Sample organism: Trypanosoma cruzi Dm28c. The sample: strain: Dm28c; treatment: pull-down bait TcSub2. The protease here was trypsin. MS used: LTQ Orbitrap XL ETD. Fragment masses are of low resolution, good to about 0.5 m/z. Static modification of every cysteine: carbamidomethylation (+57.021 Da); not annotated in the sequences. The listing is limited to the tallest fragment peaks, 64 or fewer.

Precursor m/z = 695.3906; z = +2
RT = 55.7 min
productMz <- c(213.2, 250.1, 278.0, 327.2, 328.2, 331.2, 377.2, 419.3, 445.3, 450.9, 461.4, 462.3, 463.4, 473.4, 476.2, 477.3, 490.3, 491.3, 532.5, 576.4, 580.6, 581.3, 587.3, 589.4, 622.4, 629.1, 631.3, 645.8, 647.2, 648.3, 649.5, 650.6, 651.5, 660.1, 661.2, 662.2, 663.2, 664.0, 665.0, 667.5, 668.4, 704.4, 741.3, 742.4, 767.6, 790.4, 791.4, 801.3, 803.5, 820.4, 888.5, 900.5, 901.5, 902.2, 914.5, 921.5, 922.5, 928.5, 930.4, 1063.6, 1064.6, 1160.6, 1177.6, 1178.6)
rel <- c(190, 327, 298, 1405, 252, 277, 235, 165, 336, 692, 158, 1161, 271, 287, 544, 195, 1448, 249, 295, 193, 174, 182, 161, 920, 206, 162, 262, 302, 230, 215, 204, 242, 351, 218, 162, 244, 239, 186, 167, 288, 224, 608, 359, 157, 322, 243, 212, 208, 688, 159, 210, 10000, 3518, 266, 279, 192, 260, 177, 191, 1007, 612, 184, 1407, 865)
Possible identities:
1) VINYPVDLSTIR, high, 99%
Mods: none
Molecular formula: C63H104N16O19
Theoretical neutral mass: 1388.7664 Da
Bond coverage: 7 of 11
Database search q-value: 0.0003
Measured neutral mass: 1388.767 Da
Order taken from the database: D7-L8, S9-R12
Fragment matches:
213.2,b2
327.2,b3
450.9,y8(2+)
462.3,a4
473.4,b4-NH3
476.2,y4
477.3,y4 iso1
490.3,b4
491.3,b4 iso1
589.4,y5 or y10(2+)
645.8,y11(2+)
704.4,y6
803.5,y7
900.5,y8
901.5,y8 iso1
914.5,b8
1063.6,y9
1064.6,y9 iso1
1177.6,y10
1178.6,y10 iso1